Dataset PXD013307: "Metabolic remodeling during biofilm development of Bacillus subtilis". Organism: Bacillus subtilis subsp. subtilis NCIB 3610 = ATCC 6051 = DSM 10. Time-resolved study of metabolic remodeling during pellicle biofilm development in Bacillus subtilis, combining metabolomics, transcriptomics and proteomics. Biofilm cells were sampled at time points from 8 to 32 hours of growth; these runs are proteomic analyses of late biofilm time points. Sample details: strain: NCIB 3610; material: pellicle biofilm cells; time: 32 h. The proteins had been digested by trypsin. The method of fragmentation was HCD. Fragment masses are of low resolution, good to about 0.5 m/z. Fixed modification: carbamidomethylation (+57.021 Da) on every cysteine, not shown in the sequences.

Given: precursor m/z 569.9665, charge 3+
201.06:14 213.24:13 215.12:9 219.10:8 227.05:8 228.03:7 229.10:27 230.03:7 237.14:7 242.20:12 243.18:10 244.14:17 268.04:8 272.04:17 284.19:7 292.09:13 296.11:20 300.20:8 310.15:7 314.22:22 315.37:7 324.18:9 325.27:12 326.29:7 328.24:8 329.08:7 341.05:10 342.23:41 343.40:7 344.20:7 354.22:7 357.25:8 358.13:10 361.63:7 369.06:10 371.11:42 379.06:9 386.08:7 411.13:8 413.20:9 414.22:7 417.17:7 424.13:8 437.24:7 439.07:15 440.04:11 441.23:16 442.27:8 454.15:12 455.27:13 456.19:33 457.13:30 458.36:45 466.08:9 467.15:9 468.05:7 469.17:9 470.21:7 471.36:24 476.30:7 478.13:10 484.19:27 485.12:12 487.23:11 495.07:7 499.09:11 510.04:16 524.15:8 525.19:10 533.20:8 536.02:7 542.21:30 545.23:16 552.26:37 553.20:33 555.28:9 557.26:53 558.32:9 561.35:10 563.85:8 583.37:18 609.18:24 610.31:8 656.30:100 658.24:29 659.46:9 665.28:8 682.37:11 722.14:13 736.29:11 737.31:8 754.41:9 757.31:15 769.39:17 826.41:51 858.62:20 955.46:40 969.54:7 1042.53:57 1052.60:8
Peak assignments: 244.14 = y2; 545.23 = y5; 658.24 = y6; 757.31 = y7; 858.62 = y8; 292.09 = b2; 439.07 = b3; 510.04 = b4; 609.18 = b5; 722.14 = b6; 476.30 = b8²⁺; 227.05 = y2-NH3; 411.13 = a3; 610.31 = b5 13C
Leading candidate: MCFAVLQTVIETAPK
Confidence: 90%
Modified residues: only the fixed ones
Formula: C76H126N18O22S2
Theoretical neutral mass: 1706.8736 Da
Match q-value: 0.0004
Source protein: Probable NADH-dependent butanol dehydrogenase 2 (yugK, O05240)
Protein positions: 216-230
Taxon: Bacillus subtilis
Measured neutral mass: 1706.878 Da